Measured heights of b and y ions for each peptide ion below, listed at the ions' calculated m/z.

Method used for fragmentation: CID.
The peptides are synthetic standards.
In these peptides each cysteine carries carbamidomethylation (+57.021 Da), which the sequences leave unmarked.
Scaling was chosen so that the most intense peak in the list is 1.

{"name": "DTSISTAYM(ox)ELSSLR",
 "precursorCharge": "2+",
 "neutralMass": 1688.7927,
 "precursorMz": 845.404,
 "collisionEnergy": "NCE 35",
 "peaks": [
  {"mz": 288.203, "intensity": 0.07, "annotation": "y2"},
  {"mz": 304.114, "intensity": 0.03, "annotation": "b3"},
  {"mz": 375.235, "intensity": 0.33, "annotation": "y3"},
  {"mz": 417.198, "intensity": 0.05, "annotation": "b4"},
  {"mz": 426.218, "intensity": 0.06, "annotation": "y7^2+"},
  {"mz": 462.267, "intensity": 0.68, "annotation": "y4"},
  {"mz": 504.230, "intensity": 0.08, "annotation": "b5"},
  {"mz": 543.268, "intensity": 0.02, "annotation": "y9^2+"},
  {"mz": 575.351, "intensity": 0.13, "annotation": "y5"},
  {"mz": 593.792, "intensity": 0.03, "annotation": "y10^2+"},
  {"mz": 605.278, "intensity": 0.07, "annotation": "b6"},
  {"mz": 637.308, "intensity": 0.06, "annotation": "y11^2+"},
  {"mz": 676.315, "intensity": 0.16, "annotation": "b7"},
  {"mz": 693.850, "intensity": 0.09, "annotation": "y12^2+"},
  {"mz": 704.394, "intensity": 0.23, "annotation": "y6"},
  {"mz": 737.366, "intensity": 0.24, "annotation": "y13^2+"},
  {"mz": 787.890, "intensity": 0.22, "annotation": "y14^2+"},
  {"mz": 851.429, "intensity": 0.11, "annotation": "y7"},
  {"mz": 986.414, "intensity": 0.08, "annotation": "b9"},
  {"mz": 1014.492, "intensity": 1.00, "annotation": "y8"},
  {"mz": 1085.530, "intensity": 0.45, "annotation": "y9"},
  {"mz": 1115.456, "intensity": 0.07, "annotation": "b10"},
  {"mz": 1186.577, "intensity": 0.44, "annotation": "y10"},
  {"mz": 1228.540, "intensity": 0.33, "annotation": "b11"},
  {"mz": 1273.609, "intensity": 0.86, "annotation": "y11"},
  {"mz": 1315.572, "intensity": 0.21, "annotation": "b12"},
  {"mz": 1386.693, "intensity": 0.03, "annotation": "y12"},
  {"mz": 1402.604, "intensity": 0.04, "annotation": "b13"},
  {"mz": 1473.725, "intensity": 0.01, "annotation": "y13"},
  {"mz": 1515.688, "intensity": 0.12, "annotation": "b14"},
  {"mz": 1574.773, "intensity": 0.01, "annotation": "y14"}
]}

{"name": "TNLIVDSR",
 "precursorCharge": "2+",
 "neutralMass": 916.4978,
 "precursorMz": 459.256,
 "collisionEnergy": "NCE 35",
 "peaks": [
  {"mz": 175.119, "intensity": 0.01, "annotation": "y1"},
  {"mz": 216.098, "intensity": 0.48, "annotation": "b2"},
  {"mz": 262.151, "intensity": 0.32, "annotation": "y2"},
  {"mz": 295.169, "intensity": 0.01, "annotation": "y5^2+"},
  {"mz": 329.182, "intensity": 0.53, "annotation": "b3"},
  {"mz": 351.711, "intensity": 0.03, "annotation": "y6^2+"},
  {"mz": 377.178, "intensity": 0.23, "annotation": "y3"},
  {"mz": 408.732, "intensity": 0.02, "annotation": "y7^2+"},
  {"mz": 442.266, "intensity": 0.46, "annotation": "b4"},
  {"mz": 476.246, "intensity": 1.00, "annotation": "y4"},
  {"mz": 541.334, "intensity": 0.11, "annotation": "b5"},
  {"mz": 589.330, "intensity": 0.83, "annotation": "y5"},
  {"mz": 656.361, "intensity": 0.14, "annotation": "b6"},
  {"mz": 702.414, "intensity": 0.61, "annotation": "y6"},
  {"mz": 743.393, "intensity": 0.01, "annotation": "b7"},
  {"mz": 816.457, "intensity": 0.01, "annotation": "y7"}
]}

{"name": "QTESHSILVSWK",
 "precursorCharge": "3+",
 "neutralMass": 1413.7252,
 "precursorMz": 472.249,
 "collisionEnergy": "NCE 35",
 "peaks": [
  {"mz": 147.113, "intensity": 0.03, "annotation": "y1"},
  {"mz": 167.100, "intensity": 0.01, "annotation": "y2^2+"},
  {"mz": 210.616, "intensity": 0.01, "annotation": "y3^2+"},
  {"mz": 230.114, "intensity": 0.03, "annotation": "b2"},
  {"mz": 260.150, "intensity": 0.18, "annotation": "y4^2+"},
  {"mz": 292.127, "intensity": 0.03, "annotation": "b5^2+"},
  {"mz": 316.692, "intensity": 0.30, "annotation": "y5^2+"},
  {"mz": 333.192, "intensity": 0.04, "annotation": "y2"},
  {"mz": 335.643, "intensity": 0.03, "annotation": "b6^2+"},
  {"mz": 359.156, "intensity": 0.02, "annotation": "b3"},
  {"mz": 373.234, "intensity": 0.04, "annotation": "y6^2+"},
  {"mz": 392.185, "intensity": 0.07, "annotation": "b7^2+"},
  {"mz": 416.750, "intensity": 0.05, "annotation": "y7^2+"},
  {"mz": 420.224, "intensity": 0.48, "annotation": "y3"},
  {"mz": 446.188, "intensity": 0.02, "annotation": "b4"},
  {"mz": 448.727, "intensity": 0.07, "annotation": "b8^2+"},
  {"mz": 485.279, "intensity": 0.04, "annotation": "y8^2+"},
  {"mz": 498.261, "intensity": 0.02, "annotation": "b9^2+"},
  {"mz": 519.293, "intensity": 1.00, "annotation": "y4"},
  {"mz": 528.795, "intensity": 0.33, "annotation": "y9^2+"},
  {"mz": 541.777, "intensity": 0.01, "annotation": "b10^2+"},
  {"mz": 583.247, "intensity": 0.02, "annotation": "b5"},
  {"mz": 593.317, "intensity": 0.29, "annotation": "y10^2+"},
  {"mz": 632.377, "intensity": 0.99, "annotation": "y5"},
  {"mz": 634.817, "intensity": 0.14, "annotation": "b11^2+"},
  {"mz": 643.841, "intensity": 0.11, "annotation": "y11^2+"},
  {"mz": 670.279, "intensity": 0.02, "annotation": "b6"},
  {"mz": 745.461, "intensity": 0.15, "annotation": "y6"},
  {"mz": 783.363, "intensity": 0.02, "annotation": "b7"},
  {"mz": 832.493, "intensity": 0.21, "annotation": "y7"},
  {"mz": 896.447, "intensity": 0.01, "annotation": "b8"},
  {"mz": 969.552, "intensity": 0.01, "annotation": "y8"},
  {"mz": 995.516, "intensity": 0.01, "annotation": "b9"},
  {"mz": 1056.584, "intensity": 0.01, "annotation": "y9"},
  {"mz": 1082.548, "intensity": 0.01, "annotation": "b10"}
]}

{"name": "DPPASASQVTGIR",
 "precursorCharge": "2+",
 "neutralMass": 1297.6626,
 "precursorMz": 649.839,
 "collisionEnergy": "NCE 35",
 "peaks": [
  {"mz": 213.087, "intensity": 0.04, "annotation": "b2"},
  {"mz": 288.203, "intensity": 0.04, "annotation": "y2"},
  {"mz": 310.140, "intensity": 0.09, "annotation": "b3"},
  {"mz": 337.203, "intensity": 0.01, "annotation": "y6^2+"},
  {"mz": 345.224, "intensity": 0.20, "annotation": "y3"},
  {"mz": 381.177, "intensity": 0.16, "annotation": "b4"},
  {"mz": 416.238, "intensity": 0.01, "annotation": "y8^2+"},
  {"mz": 446.272, "intensity": 0.23, "annotation": "y4"},
  {"mz": 468.209, "intensity": 0.10, "annotation": "b5"},
  {"mz": 495.272, "intensity": 0.01, "annotation": "y10^2+"},
  {"mz": 539.246, "intensity": 0.18, "annotation": "b6"},
  {"mz": 543.799, "intensity": 1.00, "annotation": "y11^2+"},
  {"mz": 545.341, "intensity": 0.16, "annotation": "y5"},
  {"mz": 592.325, "intensity": 0.54, "annotation": "y12^2+"},
  {"mz": 626.278, "intensity": 0.06, "annotation": "b7"},
  {"mz": 673.399, "intensity": 0.09, "annotation": "y6"},
  {"mz": 754.337, "intensity": 0.08, "annotation": "b8"},
  {"mz": 760.431, "intensity": 0.36, "annotation": "y7"},
  {"mz": 831.468, "intensity": 0.24, "annotation": "y8"},
  {"mz": 853.405, "intensity": 0.17, "annotation": "b9"},
  {"mz": 918.500, "intensity": 0.36, "annotation": "y9"},
  {"mz": 954.453, "intensity": 0.20, "annotation": "b10"},
  {"mz": 989.537, "intensity": 0.12, "annotation": "y10"},
  {"mz": 1011.474, "intensity": 0.02, "annotation": "b11"},
  {"mz": 1086.590, "intensity": 0.49, "annotation": "y11"},
  {"mz": 1124.558, "intensity": 0.15, "annotation": "b12"},
  {"mz": 1183.643, "intensity": 0.01, "annotation": "y12"}
]}

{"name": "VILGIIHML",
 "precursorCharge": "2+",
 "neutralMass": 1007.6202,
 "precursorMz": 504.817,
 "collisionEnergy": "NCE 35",
 "peaks": [
  {"mz": 213.160, "intensity": 0.38, "annotation": "b2"},
  {"mz": 257.146, "intensity": 0.01, "annotation": "y4^2+"},
  {"mz": 263.142, "intensity": 0.03, "annotation": "y2"},
  {"mz": 326.244, "intensity": 0.13, "annotation": "b3"},
  {"mz": 342.199, "intensity": 0.01, "annotation": "y6^2+"},
  {"mz": 383.265, "intensity": 0.10, "annotation": "b4"},
  {"mz": 398.741, "intensity": 0.18, "annotation": "y7^2+"},
  {"mz": 400.201, "intensity": 0.07, "annotation": "y3"},
  {"mz": 439.270, "intensity": 0.15, "annotation": "b8^2+"},
  {"mz": 455.283, "intensity": 0.03, "annotation": "y8^2+"},
  {"mz": 496.349, "intensity": 0.30, "annotation": "b5"},
  {"mz": 513.285, "intensity": 0.24, "annotation": "y4"},
  {"mz": 609.433, "intensity": 0.05, "annotation": "b6"},
  {"mz": 626.369, "intensity": 0.06, "annotation": "y5"},
  {"mz": 683.391, "intensity": 0.36, "annotation": "y6"},
  {"mz": 746.492, "intensity": 0.07, "annotation": "b7"},
  {"mz": 796.475, "intensity": 1.00, "annotation": "y7"},
  {"mz": 877.533, "intensity": 0.04, "annotation": "b8"},
  {"mz": 909.559, "intensity": 0.01, "annotation": "y8"}
]}

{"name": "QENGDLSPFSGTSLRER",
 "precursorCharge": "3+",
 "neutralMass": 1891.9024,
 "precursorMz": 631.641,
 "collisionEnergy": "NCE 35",
 "peaks": [
  {"mz": 175.119, "intensity": 0.01, "annotation": "y1"},
  {"mz": 258.108, "intensity": 0.05, "annotation": "b2"},
  {"mz": 287.177, "intensity": 0.05, "annotation": "y4^2+"},
  {"mz": 304.162, "intensity": 0.01, "annotation": "y2"},
  {"mz": 330.693, "intensity": 0.01, "annotation": "y5^2+"},
  {"mz": 372.151, "intensity": 0.04, "annotation": "b3"},
  {"mz": 381.217, "intensity": 0.01, "annotation": "y6^2+"},
  {"mz": 409.728, "intensity": 0.03, "annotation": "y7^2+"},
  {"mz": 429.173, "intensity": 0.01, "annotation": "b4"},
  {"mz": 453.244, "intensity": 0.05, "annotation": "y8^2+"},
  {"mz": 460.263, "intensity": 0.01, "annotation": "y3"},
  {"mz": 544.200, "intensity": 0.02, "annotation": "b5"},
  {"mz": 573.347, "intensity": 0.01, "annotation": "y4"},
  {"mz": 575.304, "intensity": 1.00, "annotation": "y10^2+"},
  {"mz": 618.820, "intensity": 0.95, "annotation": "y11^2+"},
  {"mz": 657.284, "intensity": 0.02, "annotation": "b6"},
  {"mz": 660.379, "intensity": 0.02, "annotation": "y5"},
  {"mz": 675.362, "intensity": 0.73, "annotation": "y12^2+"},
  {"mz": 732.876, "intensity": 0.31, "annotation": "y13^2+"},
  {"mz": 744.316, "intensity": 0.02, "annotation": "b7"},
  {"mz": 761.386, "intensity": 0.33, "annotation": "y14^2+"},
  {"mz": 761.426, "intensity": 0.33, "annotation": "y6"},
  {"mz": 795.381, "intensity": 0.01, "annotation": "b15^2+"},
  {"mz": 818.408, "intensity": 0.63, "annotation": "y15^2+"},
  {"mz": 818.448, "intensity": 0.63, "annotation": "y7"},
  {"mz": 841.369, "intensity": 0.04, "annotation": "b8"},
  {"mz": 859.903, "intensity": 0.03, "annotation": "b16^2+"},
  {"mz": 882.929, "intensity": 0.06, "annotation": "y16^2+"},
  {"mz": 905.480, "intensity": 0.02, "annotation": "y8"},
  {"mz": 988.437, "intensity": 0.01, "annotation": "b9"},
  {"mz": 1052.548, "intensity": 0.02, "annotation": "y9"},
  {"mz": 1075.469, "intensity": 0.01, "annotation": "b10"},
  {"mz": 1132.491, "intensity": 0.01, "annotation": "b11"},
  {"mz": 1149.601, "intensity": 0.01, "annotation": "y10"},
  {"mz": 1349.717, "intensity": 0.01, "annotation": "y12"},
  {"mz": 1464.744, "intensity": 0.01, "annotation": "y13"}
]}

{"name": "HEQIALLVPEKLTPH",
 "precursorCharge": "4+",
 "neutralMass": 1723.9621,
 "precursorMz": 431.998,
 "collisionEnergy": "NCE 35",
 "peaks": [
  {"mz": 156.077, "intensity": 0.03, "annotation": "y1"},
  {"mz": 177.592, "intensity": 0.01, "annotation": "y3^2+"},
  {"mz": 198.087, "intensity": 0.01, "annotation": "b3^2+"},
  {"mz": 199.124, "intensity": 0.01, "annotation": "y5^3+"},
  {"mz": 234.134, "intensity": 0.01, "annotation": "y4^2+"},
  {"mz": 242.138, "intensity": 0.01, "annotation": "y6^3+"},
  {"mz": 253.130, "intensity": 0.02, "annotation": "y2"},
  {"mz": 254.629, "intensity": 0.07, "annotation": "b4^2+"},
  {"mz": 267.109, "intensity": 0.01, "annotation": "b2"},
  {"mz": 274.489, "intensity": 0.01, "annotation": "y7^3+"},
  {"mz": 290.148, "intensity": 0.42, "annotation": "b5^2+"},
  {"mz": 298.182, "intensity": 0.01, "annotation": "y5^2+"},
  {"mz": 307.512, "intensity": 0.01, "annotation": "y8^3+"},
  {"mz": 345.206, "intensity": 0.03, "annotation": "y9^3+"},
  {"mz": 346.690, "intensity": 0.10, "annotation": "b6^2+"},
  {"mz": 354.177, "intensity": 0.07, "annotation": "y3"},
  {"mz": 362.703, "intensity": 0.01, "annotation": "y6^2+"},
  {"mz": 382.901, "intensity": 0.18, "annotation": "y10^3+"},
  {"mz": 395.167, "intensity": 0.14, "annotation": "b3"},
  {"mz": 403.232, "intensity": 0.08, "annotation": "b7^2+"},
  {"mz": 406.580, "intensity": 0.12, "annotation": "y11^3+"},
  {"mz": 411.229, "intensity": 0.31, "annotation": "y7^2+"},
  {"mz": 420.243, "intensity": 0.01, "annotation": "b11^3+"},
  {"mz": 444.275, "intensity": 0.01, "annotation": "y12^3+"},
  {"mz": 452.766, "intensity": 0.05, "annotation": "b8^2+"},
  {"mz": 457.938, "intensity": 0.01, "annotation": "b12^3+"},
  {"mz": 460.764, "intensity": 0.17, "annotation": "y8^2+"},
  {"mz": 467.261, "intensity": 0.02, "annotation": "y4"},
  {"mz": 501.293, "intensity": 0.01, "annotation": "b9^2+"},
  {"mz": 508.251, "intensity": 0.37, "annotation": "b4"},
  {"mz": 517.306, "intensity": 0.49, "annotation": "y9^2+"},
  {"mz": 529.975, "intensity": 0.01, "annotation": "y14^3+"},
  {"mz": 565.814, "intensity": 0.01, "annotation": "b10^2+"},
  {"mz": 573.848, "intensity": 1.00, "annotation": "y10^2+"},
  {"mz": 579.289, "intensity": 0.16, "annotation": "b5"},
  {"mz": 595.356, "intensity": 0.01, "annotation": "y5"},
  {"mz": 609.366, "intensity": 0.32, "annotation": "y11^2+"},
  {"mz": 665.908, "intensity": 0.01, "annotation": "y12^2+"},
  {"mz": 692.373, "intensity": 0.04, "annotation": "b6"},
  {"mz": 724.399, "intensity": 0.01, "annotation": "y6"},
  {"mz": 785.454, "intensity": 0.01, "annotation": "b14^2+"},
  {"mz": 794.459, "intensity": 0.01, "annotation": "y14^2+"},
  {"mz": 805.457, "intensity": 0.02, "annotation": "b7"},
  {"mz": 821.452, "intensity": 0.03, "annotation": "y7"},
  {"mz": 904.525, "intensity": 0.01, "annotation": "b8"},
  {"mz": 920.520, "intensity": 0.01, "annotation": "y8"},
  {"mz": 1146.688, "intensity": 0.01, "annotation": "y10"}
]}

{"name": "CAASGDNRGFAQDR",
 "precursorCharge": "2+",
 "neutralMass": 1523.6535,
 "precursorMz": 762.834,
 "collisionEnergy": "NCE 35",
 "peaks": [
  {"mz": 232.075, "intensity": 0.01, "annotation": "b2"},
  {"mz": 290.146, "intensity": 0.02, "annotation": "y2"},
  {"mz": 303.112, "intensity": 0.07, "annotation": "b3"},
  {"mz": 390.144, "intensity": 0.01, "annotation": "b4"},
  {"mz": 416.672, "intensity": 0.01, "annotation": "b8^2+"},
  {"mz": 418.204, "intensity": 0.02, "annotation": "y3"},
  {"mz": 425.220, "intensity": 0.02, "annotation": "y7^2+"},
  {"mz": 445.183, "intensity": 0.01, "annotation": "b9^2+"},
  {"mz": 447.166, "intensity": 0.01, "annotation": "b5"},
  {"mz": 482.241, "intensity": 1.00, "annotation": "y8^2+"},
  {"mz": 489.242, "intensity": 0.06, "annotation": "y4"},
  {"mz": 518.717, "intensity": 0.01, "annotation": "b10^2+"},
  {"mz": 554.235, "intensity": 0.01, "annotation": "b11^2+"},
  {"mz": 562.193, "intensity": 0.10, "annotation": "b6"},
  {"mz": 568.266, "intensity": 0.02, "annotation": "y10^2+"},
  {"mz": 611.782, "intensity": 0.03, "annotation": "y11^2+"},
  {"mz": 636.310, "intensity": 0.03, "annotation": "y5"},
  {"mz": 647.300, "intensity": 0.04, "annotation": "y12^2+"},
  {"mz": 676.236, "intensity": 0.02, "annotation": "b7"},
  {"mz": 682.819, "intensity": 0.01, "annotation": "y13^2+"},
  {"mz": 693.331, "intensity": 0.23, "annotation": "y6"},
  {"mz": 832.337, "intensity": 0.09, "annotation": "b8"},
  {"mz": 849.433, "intensity": 0.01, "annotation": "y7"},
  {"mz": 889.358, "intensity": 0.02, "annotation": "b9"},
  {"mz": 963.476, "intensity": 0.09, "annotation": "y8"},
  {"mz": 1036.427, "intensity": 0.04, "annotation": "b10"},
  {"mz": 1078.502, "intensity": 0.01, "annotation": "y9"},
  {"mz": 1107.464, "intensity": 0.03, "annotation": "b11"},
  {"mz": 1135.524, "intensity": 0.01, "annotation": "y10"},
  {"mz": 1222.556, "intensity": 0.01, "annotation": "y11"},
  {"mz": 1235.522, "intensity": 0.03, "annotation": "b12"},
  {"mz": 1293.593, "intensity": 0.01, "annotation": "y12"},
  {"mz": 1350.549, "intensity": 0.40, "annotation": "b13"}
]}

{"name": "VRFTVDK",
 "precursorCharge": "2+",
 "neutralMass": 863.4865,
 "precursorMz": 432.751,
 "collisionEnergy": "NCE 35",
 "peaks": [
  {"mz": 147.113, "intensity": 0.21, "annotation": "y1"},
  {"mz": 252.650, "intensity": 0.01, "annotation": "b4^2+"},
  {"mz": 256.177, "intensity": 0.04, "annotation": "b2"},
  {"mz": 262.140, "intensity": 0.17, "annotation": "y2"},
  {"mz": 302.184, "intensity": 0.01, "annotation": "b5^2+"},
  {"mz": 361.208, "intensity": 0.04, "annotation": "y3"},
  {"mz": 383.216, "intensity": 0.03, "annotation": "y6^2+"},
  {"mz": 403.245, "intensity": 0.02, "annotation": "b3"},
  {"mz": 462.256, "intensity": 0.01, "annotation": "y4"},
  {"mz": 504.293, "intensity": 0.09, "annotation": "b4"},
  {"mz": 603.361, "intensity": 0.37, "annotation": "b5"},
  {"mz": 609.324, "intensity": 0.08, "annotation": "y5"},
  {"mz": 718.388, "intensity": 1.00, "annotation": "b6"},
  {"mz": 765.425, "intensity": 0.01, "annotation": "y6"}
]}

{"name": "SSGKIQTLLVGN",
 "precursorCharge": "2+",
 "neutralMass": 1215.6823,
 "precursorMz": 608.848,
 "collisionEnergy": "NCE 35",
 "peaks": [
  {"mz": 175.071, "intensity": 0.01, "annotation": "b2"},
  {"mz": 190.082, "intensity": 0.18, "annotation": "y2"},
  {"mz": 232.093, "intensity": 0.01, "annotation": "b3"},
  {"mz": 289.151, "intensity": 0.36, "annotation": "y3"},
  {"mz": 360.188, "intensity": 0.17, "annotation": "b4"},
  {"mz": 402.235, "intensity": 0.55, "annotation": "y4"},
  {"mz": 408.235, "intensity": 0.05, "annotation": "b8^2+"},
  {"mz": 464.777, "intensity": 0.39, "annotation": "b9^2+"},
  {"mz": 473.272, "intensity": 0.13, "annotation": "b5"},
  {"mz": 493.306, "intensity": 0.04, "annotation": "y9^2+"},
  {"mz": 514.311, "intensity": 0.94, "annotation": "b10^2+"},
  {"mz": 515.319, "intensity": 0.17, "annotation": "y5"},
  {"mz": 521.816, "intensity": 0.06, "annotation": "y10^2+"},
  {"mz": 542.822, "intensity": 0.43, "annotation": "b11^2+"},
  {"mz": 565.332, "intensity": 0.02, "annotation": "y11^2+"},
  {"mz": 601.330, "intensity": 0.41, "annotation": "b6"},
  {"mz": 616.366, "intensity": 0.12, "annotation": "y6"},
  {"mz": 702.378, "intensity": 0.18, "annotation": "b7"},
  {"mz": 744.425, "intensity": 0.10, "annotation": "y7"},
  {"mz": 815.462, "intensity": 0.82, "annotation": "b8"},
  {"mz": 857.509, "intensity": 0.06, "annotation": "y8"},
  {"mz": 928.546, "intensity": 1.00, "annotation": "b9"},
  {"mz": 985.604, "intensity": 0.02, "annotation": "y9"},
  {"mz": 1027.615, "intensity": 0.81, "annotation": "b10"},
  {"mz": 1042.625, "intensity": 0.06, "annotation": "y10"},
  {"mz": 1084.636, "intensity": 0.16, "annotation": "b11"}
]}

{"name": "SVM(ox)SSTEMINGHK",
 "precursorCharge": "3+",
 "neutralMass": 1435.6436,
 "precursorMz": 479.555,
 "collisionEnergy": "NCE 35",
 "peaks": [
  {"mz": 142.589, "intensity": 0.01, "annotation": "y2^2+"},
  {"mz": 147.113, "intensity": 0.01, "annotation": "y1"},
  {"mz": 171.100, "intensity": 0.03, "annotation": "y3^2+"},
  {"mz": 187.108, "intensity": 0.07, "annotation": "b2"},
  {"mz": 228.122, "intensity": 0.01, "annotation": "y4^2+"},
  {"mz": 284.664, "intensity": 0.01, "annotation": "y5^2+"},
  {"mz": 334.143, "intensity": 0.01, "annotation": "b3"},
  {"mz": 341.193, "intensity": 0.01, "annotation": "y3"},
  {"mz": 350.184, "intensity": 0.01, "annotation": "y6^2+"},
  {"mz": 414.705, "intensity": 0.01, "annotation": "y7^2+"},
  {"mz": 421.175, "intensity": 0.01, "annotation": "b4"},
  {"mz": 455.236, "intensity": 0.02, "annotation": "y4"},
  {"mz": 465.229, "intensity": 0.01, "annotation": "y8^2+"},
  {"mz": 508.207, "intensity": 0.01, "annotation": "b5"},
  {"mz": 508.745, "intensity": 0.03, "annotation": "y9^2+"},
  {"mz": 552.261, "intensity": 0.14, "annotation": "y10^2+"},
  {"mz": 568.320, "intensity": 0.01, "annotation": "y5"},
  {"mz": 609.255, "intensity": 0.01, "annotation": "b6"},
  {"mz": 625.779, "intensity": 1.00, "annotation": "y11^2+"},
  {"mz": 675.313, "intensity": 0.01, "annotation": "y12^2+"},
  {"mz": 699.361, "intensity": 0.01, "annotation": "y6"},
  {"mz": 738.297, "intensity": 0.01, "annotation": "b7"},
  {"mz": 828.403, "intensity": 0.01, "annotation": "y7"},
  {"mz": 869.338, "intensity": 0.01, "annotation": "b8"},
  {"mz": 929.451, "intensity": 0.01, "annotation": "y8"},
  {"mz": 982.422, "intensity": 0.01, "annotation": "b9"},
  {"mz": 1016.483, "intensity": 0.01, "annotation": "y9"},
  {"mz": 1103.515, "intensity": 0.01, "annotation": "y10"}
]}

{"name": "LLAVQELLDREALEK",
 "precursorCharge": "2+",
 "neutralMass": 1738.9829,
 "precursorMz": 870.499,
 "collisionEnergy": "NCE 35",
 "peaks": [
  {"mz": 276.155, "intensity": 0.07, "annotation": "y2"},
  {"mz": 298.213, "intensity": 0.07, "annotation": "b3"},
  {"mz": 389.239, "intensity": 0.10, "annotation": "y3"},
  {"mz": 397.281, "intensity": 0.04, "annotation": "b4"},
  {"mz": 460.277, "intensity": 0.14, "annotation": "y4"},
  {"mz": 525.340, "intensity": 0.03, "annotation": "b5"},
  {"mz": 543.811, "intensity": 0.01, "annotation": "y9^2+"},
  {"mz": 576.343, "intensity": 0.06, "annotation": "b10^2+"},
  {"mz": 589.319, "intensity": 0.07, "annotation": "y5"},
  {"mz": 608.333, "intensity": 0.01, "annotation": "y10^2+"},
  {"mz": 640.864, "intensity": 0.12, "annotation": "b11^2+"},
  {"mz": 654.382, "intensity": 0.15, "annotation": "b6"},
  {"mz": 672.362, "intensity": 0.09, "annotation": "y11^2+"},
  {"mz": 676.383, "intensity": 0.14, "annotation": "b12^2+"},
  {"mz": 721.896, "intensity": 0.24, "annotation": "y12^2+"},
  {"mz": 732.925, "intensity": 0.03, "annotation": "b13^2+"},
  {"mz": 745.420, "intensity": 1.00, "annotation": "y6"},
  {"mz": 757.415, "intensity": 0.45, "annotation": "y13^2+"},
  {"mz": 767.466, "intensity": 0.16, "annotation": "b7"},
  {"mz": 797.446, "intensity": 0.07, "annotation": "b14^2+"},
  {"mz": 813.957, "intensity": 0.06, "annotation": "y14^2+"},
  {"mz": 860.447, "intensity": 0.23, "annotation": "y7"},
  {"mz": 880.550, "intensity": 0.06, "annotation": "b8"},
  {"mz": 973.531, "intensity": 0.32, "annotation": "y8"},
  {"mz": 995.577, "intensity": 0.23, "annotation": "b9"},
  {"mz": 1086.615, "intensity": 0.34, "annotation": "y9"},
  {"mz": 1151.678, "intensity": 0.11, "annotation": "b10"},
  {"mz": 1215.658, "intensity": 0.22, "annotation": "y10"},
  {"mz": 1280.721, "intensity": 0.29, "annotation": "b11"},
  {"mz": 1343.717, "intensity": 0.25, "annotation": "y11"},
  {"mz": 1351.758, "intensity": 0.34, "annotation": "b12"},
  {"mz": 1442.785, "intensity": 0.06, "annotation": "y12"},
  {"mz": 1464.842, "intensity": 0.54, "annotation": "b13"},
  {"mz": 1513.822, "intensity": 0.06, "annotation": "y13"},
  {"mz": 1593.885, "intensity": 0.40, "annotation": "b14"},
  {"mz": 1626.906, "intensity": 0.01, "annotation": "y14"}
]}